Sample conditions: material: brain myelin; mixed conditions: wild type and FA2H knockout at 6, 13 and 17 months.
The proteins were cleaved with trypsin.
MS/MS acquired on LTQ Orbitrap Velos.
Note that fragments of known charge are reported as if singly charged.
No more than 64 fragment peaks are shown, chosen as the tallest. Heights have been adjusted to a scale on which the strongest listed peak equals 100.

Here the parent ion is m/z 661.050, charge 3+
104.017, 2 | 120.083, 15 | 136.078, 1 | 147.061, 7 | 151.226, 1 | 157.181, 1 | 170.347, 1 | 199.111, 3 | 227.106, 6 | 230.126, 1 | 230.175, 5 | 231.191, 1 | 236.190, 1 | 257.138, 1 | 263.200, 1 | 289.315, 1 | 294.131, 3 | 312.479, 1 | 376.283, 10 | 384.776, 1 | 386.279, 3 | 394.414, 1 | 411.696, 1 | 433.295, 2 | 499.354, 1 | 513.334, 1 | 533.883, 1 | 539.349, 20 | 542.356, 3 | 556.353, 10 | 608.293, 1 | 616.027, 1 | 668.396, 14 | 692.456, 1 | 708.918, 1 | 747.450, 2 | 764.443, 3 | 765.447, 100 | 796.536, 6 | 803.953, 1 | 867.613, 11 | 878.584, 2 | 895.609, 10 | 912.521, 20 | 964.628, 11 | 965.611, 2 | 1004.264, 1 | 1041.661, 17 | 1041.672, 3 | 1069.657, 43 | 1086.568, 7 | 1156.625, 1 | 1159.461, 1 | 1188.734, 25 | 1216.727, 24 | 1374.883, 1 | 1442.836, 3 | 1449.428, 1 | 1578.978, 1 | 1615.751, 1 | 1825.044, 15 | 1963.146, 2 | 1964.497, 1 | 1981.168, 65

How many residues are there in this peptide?
Its length is 12 residues.

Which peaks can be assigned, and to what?
y1 +K[+229.1629] at 376.283; y2 +Y at 539.349; y3 +E at 668.396; y4 +P at 765.447; y5 +F at 912.521; y6 +C[+71.0371] at 1086.568; b1 +[+229.1629]-R at 386.279; b5 at 796.536; b6 +V at 895.609; b7 +C[+71.0371] at 1069.657; b8 +F at 1216.727; b10 +PE at 1442.836; b6-NH3 at 878.584; a6 at 867.613; a7 at 1041.661; a8 at 1188.734; prec at 1981.168; internal PE-CO at 199.111; internal PE at 227.106; immonium F at 120.083; immonium Y at 136.078; intact tag at 230.175

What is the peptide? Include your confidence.
[+229.1629]-RIPLSVC[+71.0371]FPEYK[+229.1629]
Reliability: almost certain

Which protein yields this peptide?
Guanine nucleotide-binding protein G(z) subunit alpha (Gnaz, O70443), residues 281 to 292.

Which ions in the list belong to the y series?
y1, y2, y3, y4, y5 and y6.

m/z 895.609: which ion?
m/z 895.609 is b6: the first 6 residues (RIPLSV), charge 1+.